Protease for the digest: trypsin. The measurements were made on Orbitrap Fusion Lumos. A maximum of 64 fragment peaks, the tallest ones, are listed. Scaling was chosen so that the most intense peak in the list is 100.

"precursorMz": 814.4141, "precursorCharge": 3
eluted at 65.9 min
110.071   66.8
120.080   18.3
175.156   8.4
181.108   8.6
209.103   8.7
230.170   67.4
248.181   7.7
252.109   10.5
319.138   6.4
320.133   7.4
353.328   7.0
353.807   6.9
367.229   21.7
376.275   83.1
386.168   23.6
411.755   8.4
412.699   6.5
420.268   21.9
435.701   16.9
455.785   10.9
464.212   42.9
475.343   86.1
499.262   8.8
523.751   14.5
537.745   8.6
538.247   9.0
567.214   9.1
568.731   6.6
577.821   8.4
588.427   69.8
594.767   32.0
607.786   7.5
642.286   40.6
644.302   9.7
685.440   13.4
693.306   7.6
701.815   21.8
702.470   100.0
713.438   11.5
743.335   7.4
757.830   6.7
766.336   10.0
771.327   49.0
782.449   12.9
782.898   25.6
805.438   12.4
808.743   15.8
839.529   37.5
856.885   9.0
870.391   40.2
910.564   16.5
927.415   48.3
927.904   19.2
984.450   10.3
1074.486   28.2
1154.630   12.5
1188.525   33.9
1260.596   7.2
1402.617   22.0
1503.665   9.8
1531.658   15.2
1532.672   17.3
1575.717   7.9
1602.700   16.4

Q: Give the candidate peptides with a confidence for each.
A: (tmt)-HC(cam)DEVGFNVDEAHNIVK(tmt) [0.99]

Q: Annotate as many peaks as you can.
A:
mz,ion
110.07,H immonium
120.08,F immonium
181.11,int AH-CO
209.10,int AH
230.17,whole tag
252.11,int HN
319.14,int GFN
367.23,b1
376.28,y1
386.17,b4++
411.76,y5-NH3++
420.27,y5++
435.70,b5++
455.79,y6++
464.21,b6++
475.34,y2
499.26,a2
537.75,b7++
538.25,b7++ iso1
577.82,y8++
588.43,y3
594.77,b8++
642.29,b3
644.30,b9++
685.44,y4-NH3
693.31,b10-NH3++
701.82,b10++
702.47,y4
743.34,a4
757.83,b11-NH3++
766.34,b11++
771.33,b4
808.74,p-NH3+++
839.53,y5
870.39,b5
910.56,y6
927.42,b6
1074.49,b7
1154.63,y8
1188.53,b8
1402.62,b10
1503.67,a11
1531.66,b11
1532.67,b11 iso1
1602.70,b12

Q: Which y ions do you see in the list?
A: y1, y2, y3, y4, y5, y6 and y8.